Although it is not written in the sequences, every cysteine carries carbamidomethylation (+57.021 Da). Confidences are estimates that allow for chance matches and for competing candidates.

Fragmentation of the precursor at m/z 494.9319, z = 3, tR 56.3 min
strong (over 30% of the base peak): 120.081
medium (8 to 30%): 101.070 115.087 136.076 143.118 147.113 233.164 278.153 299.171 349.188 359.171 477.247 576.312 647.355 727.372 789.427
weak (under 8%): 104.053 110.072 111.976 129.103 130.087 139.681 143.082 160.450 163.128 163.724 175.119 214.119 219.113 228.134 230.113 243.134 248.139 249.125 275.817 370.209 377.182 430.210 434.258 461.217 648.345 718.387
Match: FTQFAVAAAVQAMK (confidence 99%)
Chemical formula: C68H107N17O18S; Calculated mass: 1481.7701 Da; Explained intensity: 73%; Bond coverage: 10 of 13; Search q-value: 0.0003; Order taken from the database: F1-T2, F4-V6
Peak labels: {"imm F": 120.081, "y1": 147.113, "int AVQ": 299.171, "imm Q": 101.070, "b3-H2O": 359.171, "int AA-CO": 115.087, "y3": 349.188, "y6": 647.355, "y8": 789.427, "y5": 576.312, "y2": 278.153, "y4": 477.247, "y7": 718.387, "b3": 377.182, "int FA": 219.113, "y1-H2O": 129.103, "int AAA": 214.119, "int TQ": 230.113, "int VQ": 228.134, "y1-NH3": 130.087, "b2": 249.125, "int AAVQ": 370.209, "int VQAM": 430.210, "int AA": 143.082, "imm M": 104.053}

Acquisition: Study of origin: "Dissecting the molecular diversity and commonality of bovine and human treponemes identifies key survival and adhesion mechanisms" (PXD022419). Conditions of this sample: organism: Treponema pedis; material: cell pellet. Proteins were digested with trypsin. Source instrument: Q Exactive.